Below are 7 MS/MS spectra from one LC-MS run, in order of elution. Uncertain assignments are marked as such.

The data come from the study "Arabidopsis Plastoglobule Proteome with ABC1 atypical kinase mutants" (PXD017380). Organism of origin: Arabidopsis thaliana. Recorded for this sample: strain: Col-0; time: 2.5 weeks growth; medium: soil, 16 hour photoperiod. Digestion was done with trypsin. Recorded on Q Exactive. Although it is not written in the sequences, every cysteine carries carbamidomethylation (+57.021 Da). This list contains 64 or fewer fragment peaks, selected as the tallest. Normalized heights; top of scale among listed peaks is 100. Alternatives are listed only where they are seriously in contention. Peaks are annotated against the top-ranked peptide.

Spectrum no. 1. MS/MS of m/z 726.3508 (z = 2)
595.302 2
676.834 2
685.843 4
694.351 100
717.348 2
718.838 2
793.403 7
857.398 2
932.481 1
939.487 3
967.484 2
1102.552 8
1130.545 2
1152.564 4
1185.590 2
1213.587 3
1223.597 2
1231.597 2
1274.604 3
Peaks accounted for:
857.398 y6
595.302 b5
967.484 b8 +PQF
1130.545 b9 +Y
793.403 y6-CH4SO
939.487 a8
1102.552 a9
694.351 parent-CH4SO 2+
717.348 parent-H2O 2+
Proposed peptide: FAGYRPQFYM[+15.9949]R, probability 75%

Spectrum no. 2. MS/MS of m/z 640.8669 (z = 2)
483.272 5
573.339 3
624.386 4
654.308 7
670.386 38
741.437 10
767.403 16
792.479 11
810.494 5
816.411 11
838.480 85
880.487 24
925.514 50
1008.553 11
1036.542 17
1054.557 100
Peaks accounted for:
573.339 y5
670.386 y6 +P
838.480 y8 +PA
925.514 y9 +S
1054.557 y10 +E
1036.542 y10-H2O
Proposed peptide: LIESPAPGIIS[+27.9949]R, probability 80%

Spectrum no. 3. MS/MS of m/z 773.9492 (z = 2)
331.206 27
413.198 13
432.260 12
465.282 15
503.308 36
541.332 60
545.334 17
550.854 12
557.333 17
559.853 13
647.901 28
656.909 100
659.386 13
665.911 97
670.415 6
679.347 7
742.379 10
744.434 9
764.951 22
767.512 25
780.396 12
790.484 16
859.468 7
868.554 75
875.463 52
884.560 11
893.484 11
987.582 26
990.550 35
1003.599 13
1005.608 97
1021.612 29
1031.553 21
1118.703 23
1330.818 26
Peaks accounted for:
331.206 y3 +SPK
541.332 y5 +PL
767.512 y7 +LL
868.554 y8 +T
1005.608 y9 +H
503.308 y9 2+
1118.703 y10 +I
559.853 y10 2+
1330.818 y12 +P[+15.9949]V
665.911 y12 2+
679.347 b6
780.396 b7 +T
893.484 b8 +L
550.854 y10-H2O 2+
656.909 y12-H2O 2+
875.463 b8-H2O
764.951 parent-H2O 2+
465.282 int IHTL
Proposed peptide: SEP[+15.9949]VIHTLLPLSPK, probability 70%

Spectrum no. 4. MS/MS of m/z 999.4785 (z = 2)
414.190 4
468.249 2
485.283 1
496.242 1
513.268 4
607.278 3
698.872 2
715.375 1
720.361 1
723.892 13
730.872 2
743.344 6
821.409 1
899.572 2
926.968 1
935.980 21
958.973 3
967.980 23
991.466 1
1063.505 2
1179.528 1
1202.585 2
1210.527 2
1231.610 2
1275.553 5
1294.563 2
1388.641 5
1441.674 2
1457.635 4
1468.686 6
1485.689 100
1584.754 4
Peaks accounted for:
607.278 y5
720.361 y6 +I
821.409 y7 +T
1063.505 y9 +NQ
1275.553 y11 +D[-18.0106]D
1388.641 y12 +L
1485.689 y13 +P
743.344 y13 2+
1584.754 y14 +V
414.190 b4
513.268 b5 +V
496.242 b5-NH3
Proposed peptide: ADLNVPLD[-18.0106]DNQTITDDTR, probability 20%; alternatively ADLNVPLDD[-18.0106]NQTITDDTR, probability 20%

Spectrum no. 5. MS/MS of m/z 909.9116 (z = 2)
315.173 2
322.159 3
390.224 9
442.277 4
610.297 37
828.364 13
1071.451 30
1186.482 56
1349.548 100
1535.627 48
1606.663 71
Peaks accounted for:
610.297 y5
828.364 y6 +W[+31.9898]
1071.451 y8 +NE
1186.482 y9 +D
1349.548 y10 +Y
1535.627 y11 +W
1606.663 y12 +A
Proposed peptide: VIAWYDNEW[+31.9898]GYSQR, probability 90%
Precursor error: +4.3 ppm
Bonds covered: 7 of 13

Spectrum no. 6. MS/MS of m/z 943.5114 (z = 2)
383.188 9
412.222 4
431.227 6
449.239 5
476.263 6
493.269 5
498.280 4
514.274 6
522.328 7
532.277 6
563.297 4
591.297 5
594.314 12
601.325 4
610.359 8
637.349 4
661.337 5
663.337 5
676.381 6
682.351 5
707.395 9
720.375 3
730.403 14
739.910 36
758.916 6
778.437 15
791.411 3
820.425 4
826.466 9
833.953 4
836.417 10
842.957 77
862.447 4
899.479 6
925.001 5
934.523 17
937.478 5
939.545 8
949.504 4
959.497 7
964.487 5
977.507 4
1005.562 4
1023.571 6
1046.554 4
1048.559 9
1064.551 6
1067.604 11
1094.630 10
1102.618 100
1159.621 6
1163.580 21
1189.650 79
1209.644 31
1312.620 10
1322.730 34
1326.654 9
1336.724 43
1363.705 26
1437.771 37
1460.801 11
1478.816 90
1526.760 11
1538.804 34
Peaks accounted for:
522.328 y4
637.349 y5 +D
1023.571 y9
1094.630 y10 +A
1209.644 y11 +D
1322.730 y12 +L
730.403 y13 2+ +H
758.916 y14 2+ +G
842.957 y16 2+ +PA
563.297 b6
676.381 b7 +L
791.411 b8 +D
862.447 b9 +A
1064.551 b11 +TT
1363.705 b14 +LAD
682.351 b14 2+
1526.760 b15 +Y
820.425 b16 2+ +L
1005.562 y9-H2O
833.953 y16-H2O 2+
1159.621 b12-H2O
476.263 int PAGHL
591.297 int PAGHLD
Proposed peptide: SLPAGHLDATTLADYLVK via the M+1 peak, probability 99%
Bonds covered: 12 of 17
Probable co-eluting peptide: FSITTFSPAGVAITSTGTK, charge 2, m/z 943.50; its peaks: b4 449.239, y5 493.269, y6 594.314, y7 707.395, y8 778.437, y10 934.523, y12 1102.618, y13 1189.650, y14 1336.724, y15 1437.771

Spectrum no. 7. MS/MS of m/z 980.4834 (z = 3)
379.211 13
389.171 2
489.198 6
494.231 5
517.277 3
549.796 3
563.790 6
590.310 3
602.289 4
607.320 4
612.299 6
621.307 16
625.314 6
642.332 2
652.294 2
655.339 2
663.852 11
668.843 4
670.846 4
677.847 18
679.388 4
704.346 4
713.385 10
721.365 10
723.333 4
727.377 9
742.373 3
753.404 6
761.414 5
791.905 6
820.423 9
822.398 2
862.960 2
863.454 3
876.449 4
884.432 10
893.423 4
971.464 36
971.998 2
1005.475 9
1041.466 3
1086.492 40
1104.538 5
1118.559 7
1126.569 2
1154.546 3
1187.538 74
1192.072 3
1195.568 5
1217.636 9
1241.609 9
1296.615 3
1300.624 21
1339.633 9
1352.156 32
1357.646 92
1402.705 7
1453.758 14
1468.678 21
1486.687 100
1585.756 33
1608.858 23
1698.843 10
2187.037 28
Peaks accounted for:
379.211 y3 +FGR
607.320 y5 +LD
721.365 y6 +N
884.432 y7 +Y
971.464 y8 +S
1086.492 y9 +D
1187.538 y10 +T
1300.624 y11 +L
1357.646 y12 +G
1486.687 y13 +E
1585.756 y14 +V
1698.843 y15 +L
2187.037 y19
1352.156 y23 2+
625.314 b5
753.404 b6 +K
1126.569 b9 +PEF
563.790 b9 2+
1241.609 b10 +D
621.307 b10 2+
677.847 b11 2+ +L
1453.758 b12 +V
727.377 b12 2+
791.905 b13 2+ +E
820.423 b14 2+ +G
704.346 y6-NH3
1339.633 y12-H2O
1468.678 y13-H2O
612.299 b10-H2O 2+
668.843 b11-H2O 2+
489.198 int PEFD
517.277 int LGW[+31.9898]K
602.289 int PEFDL
Proposed peptide: HVLGW[+31.9898]KPEFDLVEGLTDSYNLDFGR, probability 85%
Precursor error: +5.0 ppm
Bonds covered: 16 of 24